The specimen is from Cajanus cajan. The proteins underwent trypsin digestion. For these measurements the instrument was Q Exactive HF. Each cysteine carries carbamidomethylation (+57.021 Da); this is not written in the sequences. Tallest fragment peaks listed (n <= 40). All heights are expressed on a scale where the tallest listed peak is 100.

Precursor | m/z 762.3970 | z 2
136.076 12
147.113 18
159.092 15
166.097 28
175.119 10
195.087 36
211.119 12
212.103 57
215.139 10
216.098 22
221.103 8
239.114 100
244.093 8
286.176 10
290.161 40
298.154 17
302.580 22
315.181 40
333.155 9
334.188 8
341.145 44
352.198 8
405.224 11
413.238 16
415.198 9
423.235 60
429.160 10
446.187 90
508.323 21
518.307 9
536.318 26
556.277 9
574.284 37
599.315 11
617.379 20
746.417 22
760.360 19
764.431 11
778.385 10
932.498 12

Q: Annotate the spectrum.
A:
446.19  y4
574.28  y5 +K
760.36  y6 +W
239.11  b2 +HT
352.20  b3 +L
423.24  b4 +A
536.32  b5 +I
764.43  b7 +VE
429.16  y4-17
556.28  y5-18
221.10  b2-18
334.19  b3-18
405.22  b4-18
518.31  b5-18
617.38  b6-18
746.42  b7-18
932.50  b8-18
211.12  a2
508.32  a5
212.10  int. PN
215.14  int. TL
216.10  int. NE-28
244.09  int. NE
286.18  int. TLA
315.18  int. WK
341.15  int. PNE
413.24  int. AIVE
415.20  int. VEW
159.09  imm W

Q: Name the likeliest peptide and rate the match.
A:
  HTLAIVEWKPNES | 99%

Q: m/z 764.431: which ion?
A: The signal at m/z 764.431 is annotated b7: the first 7 residues (HTLAIVE), charge 1+.

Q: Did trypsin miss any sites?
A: Missed sites: 0.

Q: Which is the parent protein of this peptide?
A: E3 ubiquitin-protein ligase HERC4 (KK1_029783, A0A151S172), residues 379 to 391.

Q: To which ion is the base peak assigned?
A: Peak m/z 239.114 -> b2: the first 2 residues (HT), charge 1+.